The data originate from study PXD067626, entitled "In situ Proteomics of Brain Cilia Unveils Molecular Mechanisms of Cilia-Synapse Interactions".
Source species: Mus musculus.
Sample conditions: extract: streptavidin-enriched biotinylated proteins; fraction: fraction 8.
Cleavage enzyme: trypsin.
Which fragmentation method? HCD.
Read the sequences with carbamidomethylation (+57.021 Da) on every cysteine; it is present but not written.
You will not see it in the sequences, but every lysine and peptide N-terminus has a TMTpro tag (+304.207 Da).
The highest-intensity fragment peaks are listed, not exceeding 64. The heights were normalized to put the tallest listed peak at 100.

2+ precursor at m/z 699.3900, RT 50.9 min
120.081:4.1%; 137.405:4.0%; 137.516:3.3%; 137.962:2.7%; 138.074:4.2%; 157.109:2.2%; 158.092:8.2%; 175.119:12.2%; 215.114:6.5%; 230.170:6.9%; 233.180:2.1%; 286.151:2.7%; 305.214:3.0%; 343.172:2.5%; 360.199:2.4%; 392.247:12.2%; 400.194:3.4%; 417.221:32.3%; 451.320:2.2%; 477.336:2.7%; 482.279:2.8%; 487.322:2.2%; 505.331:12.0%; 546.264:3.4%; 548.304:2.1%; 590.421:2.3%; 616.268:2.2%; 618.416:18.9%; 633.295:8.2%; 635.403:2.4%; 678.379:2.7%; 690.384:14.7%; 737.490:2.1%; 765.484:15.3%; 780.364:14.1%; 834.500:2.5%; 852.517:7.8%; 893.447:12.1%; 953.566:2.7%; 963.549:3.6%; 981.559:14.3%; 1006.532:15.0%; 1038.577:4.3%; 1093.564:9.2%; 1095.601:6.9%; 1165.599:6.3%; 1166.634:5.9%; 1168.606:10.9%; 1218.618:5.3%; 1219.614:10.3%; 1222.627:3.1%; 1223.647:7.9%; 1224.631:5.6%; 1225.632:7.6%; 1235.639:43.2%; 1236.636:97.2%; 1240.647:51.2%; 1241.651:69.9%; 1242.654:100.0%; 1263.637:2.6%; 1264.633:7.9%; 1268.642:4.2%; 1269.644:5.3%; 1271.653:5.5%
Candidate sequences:
1. SLLFSEGGAGR 0.99
PTMs: only the fixed ones
Error: +1.4 ppm
Share of listed intensity explained: 35%
Cleavages seen: 10 of 10
Termini: one end was not made by the enzyme
Peak assignments: 120.08 immonium F, 157.11 y1-H2O, 158.09 y1-NH3, 175.12 y1, 215.11 y2-NH3, 286.15 y3-NH3, 305.21 tag ion, 343.17 y4-NH3, 360.20 y4, 392.25 b1, 400.19 y5-NH3, 417.22 y5, 477.34 a2, 487.32 b2-H2O, 505.33 b2, 546.26 y6, 590.42 a3, 616.27 y7-NH3, 618.42 b3, 633.30 y7, 690.38 p-H2O(2+), 737.49 a4, 765.48 b4, 780.36 y8, 834.50 b5-H2O, 852.52 b5, 893.45 y9, 953.57 a6, 963.55 b6-H2O, 981.56 b6, 1006.53 y10, 1038.58 b7, 1095.60 b8, 1166.63 b9